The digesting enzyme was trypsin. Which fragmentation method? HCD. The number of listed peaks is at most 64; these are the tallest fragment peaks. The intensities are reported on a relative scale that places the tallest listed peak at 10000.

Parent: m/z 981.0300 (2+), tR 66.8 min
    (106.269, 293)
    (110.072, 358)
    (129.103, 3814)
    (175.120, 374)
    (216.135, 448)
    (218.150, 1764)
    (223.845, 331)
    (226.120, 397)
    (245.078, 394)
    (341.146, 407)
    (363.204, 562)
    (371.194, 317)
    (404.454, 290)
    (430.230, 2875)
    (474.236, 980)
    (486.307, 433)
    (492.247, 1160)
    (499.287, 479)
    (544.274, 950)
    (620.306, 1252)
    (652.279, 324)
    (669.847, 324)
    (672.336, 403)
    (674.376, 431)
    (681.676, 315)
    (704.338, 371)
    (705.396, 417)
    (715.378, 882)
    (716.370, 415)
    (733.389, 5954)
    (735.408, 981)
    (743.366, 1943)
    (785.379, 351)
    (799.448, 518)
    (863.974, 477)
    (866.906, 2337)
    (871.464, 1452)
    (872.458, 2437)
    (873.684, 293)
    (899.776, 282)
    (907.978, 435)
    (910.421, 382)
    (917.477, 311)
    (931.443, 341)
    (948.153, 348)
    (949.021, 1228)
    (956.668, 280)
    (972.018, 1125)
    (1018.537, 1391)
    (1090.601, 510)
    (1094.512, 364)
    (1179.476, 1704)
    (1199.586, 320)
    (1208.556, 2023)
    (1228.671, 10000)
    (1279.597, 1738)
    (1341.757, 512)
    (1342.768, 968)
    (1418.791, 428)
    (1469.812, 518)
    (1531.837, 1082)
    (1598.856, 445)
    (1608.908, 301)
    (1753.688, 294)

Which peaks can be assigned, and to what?
mz,ion
1228.671,y11
733.389,b6
129.103,y1-H2O
430.230,y4
872.458,b15 2+
743.366,y7
218.150,y2
871.464,y8
1018.537,y9
620.306,b5
492.247,b4
972.018,prec-H2O 2+
1531.837,b13
735.408,y13 2+
474.236,b4-H2O
544.274,y5
715.378,b6-H2O
363.204,b3
1469.812,y13
1341.757,y12
1090.601,b9
499.287,int. KEQL
863.974,y15 2+
216.135,int. SK
1598.856,y14
907.978,b16 2+
486.307,int. PIFK
705.396,a6
716.370,b6-NH3
672.336,y6
371.194,int. EQL

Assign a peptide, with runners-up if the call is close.
FSKEQLPIFKAQNPDAK
ID confidence: secure
Next best: none

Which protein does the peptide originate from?
Transcription factor A, mitochondrial (TFAM, Q00059), residues 60 to 76.

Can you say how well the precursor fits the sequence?
We calculate m/z 981.0282, so the error is +1.9 ppm.

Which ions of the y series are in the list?
y2, y4, y5, y6, y7, y8, y9, y11, y12, y13, y14 and y15.